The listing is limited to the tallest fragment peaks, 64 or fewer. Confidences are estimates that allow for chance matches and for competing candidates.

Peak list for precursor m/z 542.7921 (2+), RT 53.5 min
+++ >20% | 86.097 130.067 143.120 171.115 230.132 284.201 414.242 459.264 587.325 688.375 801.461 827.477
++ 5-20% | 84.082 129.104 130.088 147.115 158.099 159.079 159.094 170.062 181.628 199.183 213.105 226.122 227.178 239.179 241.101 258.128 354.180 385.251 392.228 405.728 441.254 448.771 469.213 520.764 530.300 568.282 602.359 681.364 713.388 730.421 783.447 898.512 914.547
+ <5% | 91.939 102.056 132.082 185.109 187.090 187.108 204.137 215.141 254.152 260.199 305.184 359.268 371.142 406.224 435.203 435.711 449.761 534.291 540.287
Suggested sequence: WAPQQDVLK
Assignment confidence: 0.99
Modified residues: none | Formula: C50H77N13O14 | Precursor mass error: -1.5 ppm | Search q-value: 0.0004 | Measured neutral mass: 1083.570 Da
Matched peaks: 84.082 is imm. K-NH3, 86.097 is imm. L/I, 129.104 is y1-H2O, 130.088 is y1-NH3, 147.115 is y1, 159.094 is imm. W, 230.132 is a2, 258.128 is b2, 260.199 is y2, 354.180 is internal PQQ, 359.268 is y3, 405.728 is y7-NH3++, 414.242 is y7++, 449.761 is y8++, 469.213 is internal PQQD, 534.291 is prec-NH3++, 568.282 is internal PQQDV, 602.359 is y5, 681.364 is internal PQQDVL, 713.388 is y6-NH3, 730.421 is y6, 827.477 is y7, 898.512 is y8
Probably co-isolated: GILLTGAPGTGK/2 at m/z 542.82, with 171.115 is b2, 204.137 is y2, 284.201 is b3, 459.264 is y5, 530.300 is y6, 587.325 is y7, 688.375 is y8, 801.461 is y9, 914.547 is y10

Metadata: The sample material stems from Arabidopsis thaliana. Sample conditions: genotype: DCS2 overexpression (YFP tag); treatment: immunoprecipitation bait DCS2 (YFP tag). Proteolysis: trypsin. Mass spectrometer Orbitrap Fusion, fragmentation HCD.